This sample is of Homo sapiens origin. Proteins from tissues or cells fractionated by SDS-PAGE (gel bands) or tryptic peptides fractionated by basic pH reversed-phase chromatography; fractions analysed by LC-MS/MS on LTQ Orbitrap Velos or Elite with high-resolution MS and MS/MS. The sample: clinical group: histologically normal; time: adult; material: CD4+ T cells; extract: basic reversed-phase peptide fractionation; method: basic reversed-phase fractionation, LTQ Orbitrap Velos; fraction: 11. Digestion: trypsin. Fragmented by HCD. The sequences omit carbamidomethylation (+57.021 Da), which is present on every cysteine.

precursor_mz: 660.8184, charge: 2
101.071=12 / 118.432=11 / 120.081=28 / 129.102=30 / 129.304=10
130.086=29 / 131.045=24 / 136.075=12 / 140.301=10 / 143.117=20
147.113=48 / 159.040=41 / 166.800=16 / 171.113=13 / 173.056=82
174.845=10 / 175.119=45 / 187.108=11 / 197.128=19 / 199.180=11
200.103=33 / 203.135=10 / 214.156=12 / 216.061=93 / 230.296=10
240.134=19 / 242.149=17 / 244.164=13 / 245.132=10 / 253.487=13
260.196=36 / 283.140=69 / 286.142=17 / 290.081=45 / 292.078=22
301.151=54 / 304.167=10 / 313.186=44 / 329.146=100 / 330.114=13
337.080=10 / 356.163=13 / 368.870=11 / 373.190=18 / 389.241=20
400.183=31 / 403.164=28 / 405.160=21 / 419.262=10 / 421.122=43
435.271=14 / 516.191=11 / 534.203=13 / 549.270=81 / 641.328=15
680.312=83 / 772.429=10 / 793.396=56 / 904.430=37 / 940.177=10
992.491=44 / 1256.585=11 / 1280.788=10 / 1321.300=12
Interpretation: (+43.01)-DGLAQLMCELK
Probability: 0.99
Precursor mass error: +0.7 ppm; Explained intensity: 68%; Bonds covered: 10 of 10; Protein match: Bifunctional epoxide hydrolase 2 (EPHX2, P34913); Neutral mass: 1319.622 Da
Fragment assignments:
101.071=12 [imm. Q] / 118.432=11 [unknown] / 120.081=28 [unknown] / 129.102=30 [y(1)-H2O+] / 129.304=10 [unknown]
130.086=29 [y(1)-NH3+] / 131.045=24 [a(1)+] / 136.075=12 [unknown] / 140.301=10 [unknown] / 143.117=20 [internal GL-CO]
147.113=48 [y(1)+] / 159.040=41 [b(1)+] / 166.800=16 [unknown] / 171.113=13 [internal GL] / 173.056=82 [unknown]
174.845=10 [unknown] / 175.119=45 [unknown] / 187.108=11 [unknown] / 197.128=19 [unknown] / 199.180=11 [unknown]
200.103=33 [internal AQ] / 203.135=10 [unknown] / 214.156=12 [internal QL-CO] / 216.061=93 [b(2)+] / 230.296=10 [unknown]
240.134=19 [unknown] / 242.149=17 [internal QL] / 244.164=13 [unknown] / 245.132=10 [internal LM] / 253.487=13 [unknown]
260.196=36 [y(2)+] / 283.140=69 [unknown] / 286.142=17 [unknown] / 290.081=45 [internal CE] / 292.078=22 [internal MC]
301.151=54 [a(3)+] / 304.167=10 [unknown] / 313.186=44 [internal LAQ] / 329.146=100 [b(3)+] / 330.114=13 [unknown]
337.080=10 [unknown] / 356.163=13 [unknown] / 368.870=11 [unknown] / 373.190=18 [internal QLM] / 389.241=20 [y(3)+]
400.183=31 [b(4)+] / 403.164=28 [internal CEL] / 405.160=21 [internal LMC] / 419.262=10 [unknown] / 421.122=43 [internal MCE]
435.271=14 [unknown] / 516.191=11 [unknown] / 534.203=13 [internal LMCE] / 549.270=81 [y(4)+] / 641.328=15 [b(6)+]
680.312=83 [y(5)+] / 772.429=10 [unknown] / 793.396=56 [y(6)+] / 904.430=37 [y(7)-NH3+] / 940.177=10 [unknown]
992.491=44 [y(8)+] / 1256.585=11 [unknown] / 1280.788=10 [unknown] / 1321.300=12 [unknown]